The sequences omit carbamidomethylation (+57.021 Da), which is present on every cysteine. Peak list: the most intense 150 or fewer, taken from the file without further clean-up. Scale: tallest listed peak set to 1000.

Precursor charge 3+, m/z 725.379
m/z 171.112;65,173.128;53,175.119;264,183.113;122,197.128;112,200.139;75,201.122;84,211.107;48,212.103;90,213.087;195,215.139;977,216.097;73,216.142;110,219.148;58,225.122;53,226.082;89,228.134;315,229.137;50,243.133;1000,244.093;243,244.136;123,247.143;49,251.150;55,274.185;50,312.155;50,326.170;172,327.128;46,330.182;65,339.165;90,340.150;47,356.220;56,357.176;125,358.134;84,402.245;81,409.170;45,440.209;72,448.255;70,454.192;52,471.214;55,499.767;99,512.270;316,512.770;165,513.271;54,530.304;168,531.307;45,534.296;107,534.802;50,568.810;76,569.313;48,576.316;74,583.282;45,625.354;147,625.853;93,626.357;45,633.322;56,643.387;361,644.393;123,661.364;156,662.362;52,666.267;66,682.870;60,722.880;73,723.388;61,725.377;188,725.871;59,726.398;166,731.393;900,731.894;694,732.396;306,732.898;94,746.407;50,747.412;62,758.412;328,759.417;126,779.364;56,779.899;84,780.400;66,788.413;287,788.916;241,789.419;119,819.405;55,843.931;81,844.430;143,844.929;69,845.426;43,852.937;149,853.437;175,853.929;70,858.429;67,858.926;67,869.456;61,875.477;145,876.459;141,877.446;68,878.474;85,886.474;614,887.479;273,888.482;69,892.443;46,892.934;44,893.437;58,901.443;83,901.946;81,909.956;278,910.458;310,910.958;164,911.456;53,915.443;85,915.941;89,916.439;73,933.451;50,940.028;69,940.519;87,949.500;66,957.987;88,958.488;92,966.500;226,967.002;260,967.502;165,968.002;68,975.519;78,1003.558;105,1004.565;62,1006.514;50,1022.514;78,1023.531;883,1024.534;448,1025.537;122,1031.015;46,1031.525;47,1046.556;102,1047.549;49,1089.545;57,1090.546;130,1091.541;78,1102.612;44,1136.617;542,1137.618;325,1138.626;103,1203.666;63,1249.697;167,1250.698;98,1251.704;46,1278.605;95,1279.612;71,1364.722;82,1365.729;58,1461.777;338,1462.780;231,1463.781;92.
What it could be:
#1 LELNENPDILHQDIQQVR (99%)
Modifications: none | Explained intensity: 79% | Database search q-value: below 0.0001 | Protein: Clavesin-1 (Clvs1, Q9D4C9) | Position in protein: 40-57
Fragment assignments: 243.133 b2, 215.139 a2, 731.393 y12^2, 1023.531 y8, 731.894 y12^2 13C, 886.474 y7, 1136.617 y9, 1024.534 y8 13C, 643.387 y5, 1461.777 y12, 758.412 y6, 1137.618 y9 13C, 512.270 y8^2, 228.134 internal LN, 910.458 y15^2 13C, 732.396 y12^2 13C2, 788.413 y13^2, 909.956 y15^2, 887.479 y7 13C, 175.119 y1, 967.002 y16^2 13C, 244.093 internal NE, 788.916 y13^2 13C, 1462.780 y12 13C, 966.500 y16^2, 213.087 internal PD, 725.377 precursor^3, 853.437 y14^2 13C, 326.170 internal PDI, 530.304 y4, 1249.697 y10, 512.770 y8^2 13C, 967.502 y16^2 13C2, 910.958 y15^2 13C2, 852.937 y14^2, 625.354 y10^2, 844.430 y14-NH3^2, 759.417 y6 13C, 357.176 internal ELN, 244.136 b2 13C, 644.393 y5 13C, 1025.537 y8 13C2, 789.419 y13^2 13C2, 216.142 a2 13C, 1138.626 y9 13C2, 1250.698 y10 13C, 732.898 y12^2 13C3, 625.853 y10^2 13C, 1463.781 y12 13C2, 958.488 y16-NH3^2 13C, 339.165 internal ELN-H2O, 212.103 internal NP, 226.082 internal NE-H2O, 957.987 y16-NH3^2, 358.134 internal NEN, 779.899 y13-NH3^2, 901.443 y15-NH3^2, 1364.722 y11, 901.946 y15-NH3^2 13C, 402.245 y3, 843.931 y14-H2O^2, 1022.514 y17-NH3^2, 568.810 y9^2, 200.139 internal LN-CO, 576.316 internal PDILH, 722.880 y12-NH3^2, 216.097 internal NE-CO, 888.482 y7 13C2, 844.929 y14-NH3^2 13C, 968.002 y16^2 13C3, 780.400 y13-NH3^2 13C, 723.388 y12-NH3^2 13C, 682.870 y11^2, 1365.729 y11 13C, 356.220 b3, 251.150 internal LH, 513.271 y8^2 13C2, 225.122 b2-H2O, 911.456 y15^2 13C3, 229.137 internal LN 13C, 274.185 y2, 1006.514 y8-NH3, 569.313 y9^2 13C, 1031.525 y17^2 13C, 1031.015 y17^2, 1251.704 y10 13C2, 327.128 internal NPD, 531.307 y4 13C, 626.357 y10^2 13C2, 845.426 y14-NH3^2 13C2

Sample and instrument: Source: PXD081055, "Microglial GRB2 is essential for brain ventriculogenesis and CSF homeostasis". Material from Mus musculus was analysed. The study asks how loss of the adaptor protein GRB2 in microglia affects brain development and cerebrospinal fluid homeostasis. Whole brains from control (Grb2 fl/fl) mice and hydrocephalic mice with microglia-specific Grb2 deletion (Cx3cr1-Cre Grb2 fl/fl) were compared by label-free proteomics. Whole brain lysed in RIPA, reduced, alkylated, chloroform/methanol precipitated, LysC/trypsin digested, C18 desalted; nanoLC (nanoACQUITY C18, 180 min gradient) on Q Exactive Plus, data-dependent top-20 HCD, label-free quantification. Recorded for this sample: material: whole brain; genotype: microglia-specific Grb2 knockout (Cx3cr1-Cre Grb2 fl/fl); health: hydrocephalus. Digestion enzyme: trypsin. Spectra from Q Exactive Plus, fragmentation method HCD.